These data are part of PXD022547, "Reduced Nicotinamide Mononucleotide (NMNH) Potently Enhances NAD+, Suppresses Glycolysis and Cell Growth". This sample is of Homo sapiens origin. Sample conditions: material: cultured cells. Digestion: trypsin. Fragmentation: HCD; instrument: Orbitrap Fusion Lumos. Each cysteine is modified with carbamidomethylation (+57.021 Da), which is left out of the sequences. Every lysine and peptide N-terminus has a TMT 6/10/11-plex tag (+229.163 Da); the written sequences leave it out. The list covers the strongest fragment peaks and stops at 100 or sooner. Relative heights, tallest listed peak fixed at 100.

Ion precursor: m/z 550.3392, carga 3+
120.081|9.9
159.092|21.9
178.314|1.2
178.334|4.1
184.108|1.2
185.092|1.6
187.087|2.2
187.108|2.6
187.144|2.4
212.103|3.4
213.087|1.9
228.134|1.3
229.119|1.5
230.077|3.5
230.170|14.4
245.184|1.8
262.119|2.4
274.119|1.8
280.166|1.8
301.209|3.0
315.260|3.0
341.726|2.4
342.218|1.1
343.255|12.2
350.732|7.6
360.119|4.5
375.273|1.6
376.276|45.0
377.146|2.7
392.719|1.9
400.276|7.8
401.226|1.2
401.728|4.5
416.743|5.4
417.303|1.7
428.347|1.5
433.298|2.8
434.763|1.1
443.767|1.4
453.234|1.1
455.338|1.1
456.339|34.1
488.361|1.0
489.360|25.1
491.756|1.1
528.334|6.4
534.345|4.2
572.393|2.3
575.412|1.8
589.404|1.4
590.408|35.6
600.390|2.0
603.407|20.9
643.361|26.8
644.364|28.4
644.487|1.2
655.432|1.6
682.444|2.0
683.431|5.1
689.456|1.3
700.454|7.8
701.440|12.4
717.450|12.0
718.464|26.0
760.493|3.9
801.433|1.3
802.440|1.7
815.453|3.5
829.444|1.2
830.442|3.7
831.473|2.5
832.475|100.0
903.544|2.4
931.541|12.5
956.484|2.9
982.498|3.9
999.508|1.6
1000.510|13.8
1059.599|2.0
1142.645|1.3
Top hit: LLFNDVQTLK
Probability: 99%
Formula: C71[13C]8H131N15[15N]2O20
Matched intensity: 66%
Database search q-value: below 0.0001
Protein: Plectin (PLEC, Q15149)
Taxon: Homo sapiens
Observed mass: 1647.996 Da
Explained peaks:
120.081	imm F
228.134	VQ internal
230.077	ND internal
230.170	intact tag
245.184	y2++
262.119	FN internal
315.260	a1+
343.255	b1+
350.732	y4-H2O++
376.276	y1+
377.146	FND internal
428.347	a2+
456.339	b2+
489.360	y2+
572.393	y3-H2O+
575.412	a3+
590.408	y3+
603.407	b3+
689.456	a4+
700.454	y4-H2O+
701.440	y4-NH3+
717.450	b4+
718.464	y4+
815.453	b5-NH3+
832.475	b5+
903.544	a6+
931.541	b6+
1059.599	b7+
1142.645	b8-H2O+